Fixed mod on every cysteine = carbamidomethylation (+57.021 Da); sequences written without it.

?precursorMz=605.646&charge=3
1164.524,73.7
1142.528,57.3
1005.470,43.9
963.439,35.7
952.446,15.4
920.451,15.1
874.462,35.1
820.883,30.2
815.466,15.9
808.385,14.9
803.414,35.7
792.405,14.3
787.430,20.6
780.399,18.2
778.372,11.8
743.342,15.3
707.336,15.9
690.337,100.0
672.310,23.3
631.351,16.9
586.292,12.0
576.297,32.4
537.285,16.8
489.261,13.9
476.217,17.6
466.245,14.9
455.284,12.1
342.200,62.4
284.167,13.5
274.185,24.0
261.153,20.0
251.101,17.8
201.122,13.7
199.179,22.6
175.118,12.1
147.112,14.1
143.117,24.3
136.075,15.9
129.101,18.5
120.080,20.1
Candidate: LIDIPVSNCLNSDINK
Reliability: 99%
Other contenders: -
PTMs: only the fixed ones; Matched intensity: 46%; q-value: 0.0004; From protein: glucose-1-phosphate adenylyltransferase (PPAR00522_LOCUS19356, A0A7S0VIV1); Order taken from the database: L1-D3, P5-V6, S7-N8, D13-I14
What each peak is:
690.337  y6
1164.524  y10
342.200  b3
963.439  y8
803.414  y7
576.297  y5
672.310  y12-NH3²⁺
199.179  a2
261.153  y2
129.101  y1-H2O
147.112  y1
489.261  y4
455.284  b4

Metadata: Sample organism: Polytomella sp. SAG 198.80. Sample details: strain: SAG 198.80; material: cells; medium: HAP medium with acetate (1 gC/L); time: exponential growth phase. Protease: trypsin. Spectrometer: Q Exactive HF.